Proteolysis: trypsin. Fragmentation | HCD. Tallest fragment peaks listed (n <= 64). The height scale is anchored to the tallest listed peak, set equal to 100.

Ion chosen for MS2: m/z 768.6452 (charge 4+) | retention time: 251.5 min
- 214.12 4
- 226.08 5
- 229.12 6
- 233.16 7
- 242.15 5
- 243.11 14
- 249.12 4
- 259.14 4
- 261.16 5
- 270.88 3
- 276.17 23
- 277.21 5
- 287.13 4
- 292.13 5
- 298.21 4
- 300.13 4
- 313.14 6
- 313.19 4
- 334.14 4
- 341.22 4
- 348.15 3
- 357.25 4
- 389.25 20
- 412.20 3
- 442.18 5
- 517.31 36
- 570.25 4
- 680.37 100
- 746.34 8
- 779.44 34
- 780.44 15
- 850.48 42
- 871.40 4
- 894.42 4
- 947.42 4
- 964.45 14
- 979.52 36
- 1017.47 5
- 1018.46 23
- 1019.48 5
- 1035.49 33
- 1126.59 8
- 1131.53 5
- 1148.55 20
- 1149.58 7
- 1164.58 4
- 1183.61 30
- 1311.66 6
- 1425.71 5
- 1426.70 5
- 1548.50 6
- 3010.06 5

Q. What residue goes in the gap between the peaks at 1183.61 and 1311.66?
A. The interval measures 128.05 and matches glutamine (Q), residue mass 128.06.

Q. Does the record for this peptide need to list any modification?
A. No, none.

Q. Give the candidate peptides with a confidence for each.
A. IFNNQEFAALLAQSVNQGFEAVYQLTR, probability 99%

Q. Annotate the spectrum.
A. y2 at 276.17 | y3 at 389.25 | y4 at 517.31 | y5 at 680.37 | y6 at 779.44 | y7 at 850.48 | y8 at 979.52 | y9 at 1126.59 | y10 at 1183.61 | y11 at 1311.66 | y12 at 1425.71 | b2 at 261.16 | b6 at 746.34 | b8 at 964.45 | b9 at 1035.49 | b10 at 1148.55 | y2-NH3 at 259.14 | b8-NH3 at 947.42 | b9-H2O at 1017.47 | b9-NH3 at 1018.46 | b10-NH3 at 1131.53 | a2 at 233.16 | internal VN at 214.12 | internal QL at 242.15 | internal NQ at 243.11 | internal YQ at 292.13 | internal ALL at 298.21 | internal NQG at 300.13 | internal LAQ at 313.19 | internal GFE at 334.14

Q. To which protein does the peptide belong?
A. Mothers against decapentaplegic homolog 2 (SMAD2, Q15796), residues 384 to 410; the same sequence is also encoded elsewhere (other genes: 1).